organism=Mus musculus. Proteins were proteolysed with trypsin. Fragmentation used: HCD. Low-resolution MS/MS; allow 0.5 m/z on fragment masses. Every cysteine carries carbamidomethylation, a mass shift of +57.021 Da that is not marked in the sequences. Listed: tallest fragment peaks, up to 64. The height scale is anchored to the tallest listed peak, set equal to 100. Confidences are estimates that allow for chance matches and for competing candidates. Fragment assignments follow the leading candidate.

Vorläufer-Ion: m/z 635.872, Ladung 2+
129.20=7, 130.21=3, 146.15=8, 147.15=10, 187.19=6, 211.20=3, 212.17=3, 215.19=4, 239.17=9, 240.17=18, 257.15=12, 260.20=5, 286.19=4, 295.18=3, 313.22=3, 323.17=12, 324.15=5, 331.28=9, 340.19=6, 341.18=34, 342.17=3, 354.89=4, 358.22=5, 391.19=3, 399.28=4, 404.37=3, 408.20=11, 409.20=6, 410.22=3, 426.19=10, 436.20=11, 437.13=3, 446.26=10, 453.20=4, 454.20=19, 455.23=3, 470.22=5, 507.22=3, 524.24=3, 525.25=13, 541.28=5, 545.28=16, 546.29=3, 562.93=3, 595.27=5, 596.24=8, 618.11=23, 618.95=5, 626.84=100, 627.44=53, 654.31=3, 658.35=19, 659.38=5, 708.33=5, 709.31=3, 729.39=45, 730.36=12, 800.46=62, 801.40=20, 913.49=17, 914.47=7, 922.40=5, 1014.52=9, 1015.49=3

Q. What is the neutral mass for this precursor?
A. The neutral mass is 1269.729 Da, from (m/z − 1.00728) × 2.

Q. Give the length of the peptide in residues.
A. A total of 12 residues.

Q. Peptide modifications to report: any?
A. The answer is no.

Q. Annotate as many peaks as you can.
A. y1+ at 147.15; y2+ at 260.20; y3+ at 331.28; y4+ at 446.26; y5+ at 545.28; y6+ at 658.35; y7+ at 729.39; y8+ at 800.46; y9+ at 913.49; y10+ at 1014.52; b2+ at 257.15; b3+ at 358.22; y3-H2O+ at 313.22; b2-H2O+ at 239.17; b2-NH3+ at 240.17; b3-H2O+ at 340.19; b3-NH3+ at 341.18; b4-H2O+ at 453.20; b4-NH3+ at 454.20; b5-H2O+ at 524.24; b5-NH3+ at 525.25; b6-H2O+ at 595.27; b6-NH3+ at 596.24; b7-H2O+ at 708.33; b9-H2O+ at 922.40; precursor-H2O++ at 626.84; b4-NH3+ 13C at 455.23; y5+ 13C at 546.29; y6+ 13C at 659.38; y7+ 13C at 730.36; y8+ 13C at 801.40; y9+ 13C at 914.47; y10+ 13C at 1015.49

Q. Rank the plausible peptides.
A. QQTLAAIVDAIK
Match probability: 99%
Alternatives: -

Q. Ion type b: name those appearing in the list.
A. b2 and b3.

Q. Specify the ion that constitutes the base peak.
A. It is precursor-H2O++ at m/z 626.84: the whole peptide after loss of water.

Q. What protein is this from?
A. Ankyrin repeat domain-containing protein 11 (Ankrd11, E9Q4F7), residues 2392 to 2403.